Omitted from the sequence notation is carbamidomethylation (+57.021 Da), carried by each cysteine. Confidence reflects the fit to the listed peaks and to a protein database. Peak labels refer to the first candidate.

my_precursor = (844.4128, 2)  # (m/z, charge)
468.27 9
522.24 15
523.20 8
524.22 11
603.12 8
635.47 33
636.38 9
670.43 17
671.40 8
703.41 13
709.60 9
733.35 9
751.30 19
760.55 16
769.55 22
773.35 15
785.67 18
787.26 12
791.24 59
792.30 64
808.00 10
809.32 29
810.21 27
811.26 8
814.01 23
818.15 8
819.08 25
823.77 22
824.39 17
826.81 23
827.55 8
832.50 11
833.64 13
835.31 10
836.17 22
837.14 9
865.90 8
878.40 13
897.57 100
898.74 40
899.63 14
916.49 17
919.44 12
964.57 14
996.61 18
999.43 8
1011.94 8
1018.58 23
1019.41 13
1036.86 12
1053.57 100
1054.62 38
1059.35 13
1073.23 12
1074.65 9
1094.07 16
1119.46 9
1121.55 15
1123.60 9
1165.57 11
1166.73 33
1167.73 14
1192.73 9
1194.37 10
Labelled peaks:
670.43  y6
769.55  y7 +V
897.57  y9 +GA
996.61  y10 +V
1053.57  y11 +G
1166.73  y12 +L
522.24  b5
635.47  b6 +L
919.44  b10
1018.58  b11 +V
1165.57  b12 +F
636.38  b6 iso1
671.40  y6 iso1
898.74  y9 iso1
1019.41  b11 iso1
1054.62  y11 iso1
1167.73  y12 iso1
Candidate peptides:
* DGADYLGVGAVFSTSTK (prob. 0.99)
Chemical formula: C74H114N18O27
Error: +0.6 ppm
Matched intensity: 41%
Bonds covered: 7 of 16
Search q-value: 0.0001

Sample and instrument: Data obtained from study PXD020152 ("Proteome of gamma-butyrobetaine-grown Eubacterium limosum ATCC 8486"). The biological material was derived from Eubacterium limosum. Experimental condition: strain: ATCC 8486; genome: CP019962.1; material: cells; treatment: gamma-butyrobetaine as growth substrate; dose: 50 mM; medium: defined anaerobic low salt medium. The peptides come from proteins digested with trypsin. Data were collected on Orbitrap Fusion. Low-resolution MS/MS; allow 0.5 m/z on fragment masses.